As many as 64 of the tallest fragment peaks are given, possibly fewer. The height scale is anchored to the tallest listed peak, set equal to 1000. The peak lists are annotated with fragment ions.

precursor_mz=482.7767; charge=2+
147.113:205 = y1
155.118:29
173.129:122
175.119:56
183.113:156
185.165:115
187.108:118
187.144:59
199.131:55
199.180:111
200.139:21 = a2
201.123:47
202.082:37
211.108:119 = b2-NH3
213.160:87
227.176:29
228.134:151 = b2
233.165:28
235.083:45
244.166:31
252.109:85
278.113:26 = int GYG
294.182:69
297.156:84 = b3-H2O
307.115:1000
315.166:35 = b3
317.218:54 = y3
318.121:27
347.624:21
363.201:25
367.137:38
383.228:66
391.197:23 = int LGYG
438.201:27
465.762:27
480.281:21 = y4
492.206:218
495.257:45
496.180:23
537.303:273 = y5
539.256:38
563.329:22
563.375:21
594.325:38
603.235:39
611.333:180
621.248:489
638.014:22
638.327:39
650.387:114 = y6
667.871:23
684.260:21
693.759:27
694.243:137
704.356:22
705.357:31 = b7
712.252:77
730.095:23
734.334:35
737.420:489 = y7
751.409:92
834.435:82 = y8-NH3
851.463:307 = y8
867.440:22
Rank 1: LNSLGYGIK (99%)
PTMs: none; Formula: C44H73N11O13; Calculated monoisotopic mass: 963.5389 Da; Explained intensity: 33%; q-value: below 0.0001; Source protein: Transcription termination factor 2, mitochondrial (Mterf2, Q8BKY8); Protein's organism: Mus musculus; Order taken from the database: none

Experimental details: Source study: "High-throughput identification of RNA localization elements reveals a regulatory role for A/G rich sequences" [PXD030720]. The sample was obtained from Mus musculus. The sample: material: RNA pull-down eluate from differentiated neuronal cell lysate; extract: desthiobiotinylated RNA affinity purification. Proteins were subjected to digestion with trypsin. MS used: Q Exactive HF. Charge deconvolution was applied to those fragments whose charge was readable.